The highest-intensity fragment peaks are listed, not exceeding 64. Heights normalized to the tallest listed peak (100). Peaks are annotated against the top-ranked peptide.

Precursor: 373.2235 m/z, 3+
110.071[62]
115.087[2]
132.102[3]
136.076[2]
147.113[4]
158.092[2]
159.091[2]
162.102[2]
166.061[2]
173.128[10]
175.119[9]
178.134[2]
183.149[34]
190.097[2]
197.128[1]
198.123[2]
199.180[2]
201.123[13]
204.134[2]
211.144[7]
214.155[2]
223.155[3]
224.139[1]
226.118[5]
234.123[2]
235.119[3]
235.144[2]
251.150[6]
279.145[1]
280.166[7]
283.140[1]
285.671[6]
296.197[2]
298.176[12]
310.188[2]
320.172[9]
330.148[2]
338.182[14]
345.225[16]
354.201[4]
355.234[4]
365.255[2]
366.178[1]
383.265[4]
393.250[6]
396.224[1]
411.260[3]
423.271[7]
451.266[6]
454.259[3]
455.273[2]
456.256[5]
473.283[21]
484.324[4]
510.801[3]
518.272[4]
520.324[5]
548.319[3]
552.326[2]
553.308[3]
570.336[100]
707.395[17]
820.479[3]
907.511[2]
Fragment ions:
| m/z | ion |
|---|---|
| 175.119 | y1 |
| 345.225 | y3 |
| 473.283 | y4 |
| 570.336 | y5 |
| 285.671 | y5++ |
| 707.395 | y6 |
| 354.201 | y6++ |
| 820.479 | y7 |
| 907.511 | y8 |
| 454.259 | y8++ |
| 510.801 | y9++ |
| 211.144 | b2 |
| 298.176 | b3 |
| 411.260 | b4 |
| 548.319 | b5 |
| 158.092 | y1-NH3 |
| 455.273 | y4-H2O |
| 456.256 | y4-NH3 |
| 553.308 | y5-NH3 |
| 280.166 | b3-H2O |
| 393.250 | b4-H2O |
| 183.149 | a2 |
| 383.265 | a4 |
| 520.324 | a5 |
| 173.128 | internal LS-CO |
| 198.123 | internal PQ-CO |
| 201.123 | internal LS |
| 223.155 | internal IH-CO |
| 226.118 | internal PQ |
| 235.119 | internal HP |
| 251.150 | internal IH |
| 283.140 | internal PQG |
| 320.172 | internal SIH-H2O |
| 338.182 | internal SIH |
| 396.224 | internal PQGI |
| 451.266 | internal LSIH |
| 110.071 | imm(H) |
Top candidate: PLSIHPQGIR
Match confidence: 99%
Modified residues: none; Molecular formula: C50H84N16O13; Precursor error: +7.4 ppm; Share of listed intensity explained: 87%; Protein's organism: Homo sapiens; Measured neutral mass: 1116.649 Da; Order not fixed by the main ion series: G8-I9

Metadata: Sample species: Homo sapiens. The sample: clinical group: histologically normal; time: adult; material: platelets; extract: basic reversed-phase peptide fractionation; method: basic reversed-phase fractionation, LTQ Orbitrap Velos; fraction: 20. For digestion, trypsin was used. Tandem mass spectra were obtained by HCD.